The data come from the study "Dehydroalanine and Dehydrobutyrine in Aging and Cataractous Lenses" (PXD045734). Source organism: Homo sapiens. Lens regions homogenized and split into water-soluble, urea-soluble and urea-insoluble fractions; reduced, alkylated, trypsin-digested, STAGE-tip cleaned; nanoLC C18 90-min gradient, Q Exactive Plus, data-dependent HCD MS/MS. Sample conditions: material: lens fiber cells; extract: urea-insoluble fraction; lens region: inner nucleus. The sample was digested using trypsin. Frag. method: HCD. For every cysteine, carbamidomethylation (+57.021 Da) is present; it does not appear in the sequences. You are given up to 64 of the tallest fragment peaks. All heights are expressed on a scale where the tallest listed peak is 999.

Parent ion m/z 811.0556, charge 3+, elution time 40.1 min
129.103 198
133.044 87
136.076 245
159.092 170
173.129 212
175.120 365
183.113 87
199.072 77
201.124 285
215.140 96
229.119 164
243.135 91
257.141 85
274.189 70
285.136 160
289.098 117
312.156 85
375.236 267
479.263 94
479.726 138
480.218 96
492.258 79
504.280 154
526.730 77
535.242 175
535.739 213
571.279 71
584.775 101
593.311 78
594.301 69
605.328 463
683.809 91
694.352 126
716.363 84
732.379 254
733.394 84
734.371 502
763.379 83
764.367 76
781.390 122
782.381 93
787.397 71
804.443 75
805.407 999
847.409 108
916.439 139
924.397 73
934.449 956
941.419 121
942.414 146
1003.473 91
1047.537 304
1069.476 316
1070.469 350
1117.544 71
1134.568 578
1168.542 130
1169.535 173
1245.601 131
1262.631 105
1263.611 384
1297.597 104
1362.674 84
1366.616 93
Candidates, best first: {"VELHNTSCQVQ[Deamidated]SLQ[Deamidated]AETESLR": "very high"}
Elemental formula: C99H163N29O40S; Protein match: Phakinin (BFSP2, Q13515); Residues: 319-339; Measured neutral mass: 2430.145 Da
Peak annotations:
129.103 198 none
133.044 87 imm. C(cam)
136.076 245 none
159.092 170 none
173.129 212 none
175.120 365 y1
183.113 87 none
199.072 77 none
201.124 285 a2
215.140 96 EL-CO internal
229.119 164 b2
243.135 91 EL internal
257.141 85 none
274.189 70 none
285.136 160 none
289.098 117 CQ internal
312.156 85 none
375.236 267 y3
479.263 94 b4
479.726 138 none
480.218 96 none
492.258 79 none
504.280 154 y4
526.730 77 b9-NH3²⁺
535.242 175 b9²⁺
535.739 213 b9²⁺ iso1
571.279 71 none
584.775 101 b10²⁺
593.311 78 b5
594.301 69 none
605.328 463 y5
683.809 91 b12-H2O²⁺
694.352 126 b6
716.363 84 y6-H2O
732.379 254 none
733.394 84 none
734.371 502 y6
763.379 83 b7-H2O
764.367 76 b7-NH3
781.390 122 b7
782.381 93 none
787.397 71 y7-H2O
804.443 75 none
805.407 999 y7
847.409 108 none
916.439 139 y8-H2O
924.397 73 b8-NH3
934.449 956 y8
941.419 121 b8
942.414 146 none
1003.473 91 none
1047.537 304 y9
1069.476 316 b9
1070.469 350 none
1117.544 71 y10-NH3
1134.568 578 y10
1168.542 130 b10
1169.535 173 none
1245.601 131 y11-H2O
1262.631 105 none
1263.611 384 y11
1297.597 104 b11
1362.674 84 y12
1366.616 93 b12-H2O